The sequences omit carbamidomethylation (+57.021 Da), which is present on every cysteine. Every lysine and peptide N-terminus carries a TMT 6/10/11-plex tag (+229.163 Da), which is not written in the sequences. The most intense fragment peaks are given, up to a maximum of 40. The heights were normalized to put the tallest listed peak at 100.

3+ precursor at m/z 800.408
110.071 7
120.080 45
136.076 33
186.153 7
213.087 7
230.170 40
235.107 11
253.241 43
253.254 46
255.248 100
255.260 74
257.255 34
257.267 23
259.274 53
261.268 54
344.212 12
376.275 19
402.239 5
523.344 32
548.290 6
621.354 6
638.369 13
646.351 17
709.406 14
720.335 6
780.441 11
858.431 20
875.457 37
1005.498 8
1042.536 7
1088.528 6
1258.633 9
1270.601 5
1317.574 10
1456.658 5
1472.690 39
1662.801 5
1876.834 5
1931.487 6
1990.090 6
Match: NYRPDFTYADFAADFK
Reliability: very high, 99%
Other candidates: none
PTMs: only the fixed ones | Chemical formula: C107[13C]8H161N23[15N]2O31 | Monoisotopic mass: 2398.1999 Da | Bonds covered: 9 of 15 | Neutral mass: 2398.202 Da | Residues the ladder does not order: Y2-D5, F6-A9
Assignments: 120.080 (imm(F)), 136.076 (imm(Y)), 230.170 (cleaved tag), 344.212 (b1), 376.275 (y1), 523.344 (y2), 548.290 (y8-H2O^2+), 638.369 (y3), 646.351 (b3-NH3), 709.406 (y4), 780.441 (y5), 858.431 (b5-NH3), 875.457 (b5), 1005.498 (b6-NH3), 1042.536 (y7), 1258.633 (y9-H2O), 1472.690 (b10)

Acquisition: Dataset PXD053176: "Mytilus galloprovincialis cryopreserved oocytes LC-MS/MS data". Material from Mytilus galloprovincialis was analysed. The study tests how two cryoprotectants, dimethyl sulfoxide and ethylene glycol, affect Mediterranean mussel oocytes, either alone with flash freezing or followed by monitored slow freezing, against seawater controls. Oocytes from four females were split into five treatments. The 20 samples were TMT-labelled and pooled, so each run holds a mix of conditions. The protease here was trypsin. The peptides were measured on LTQ Orbitrap Elite.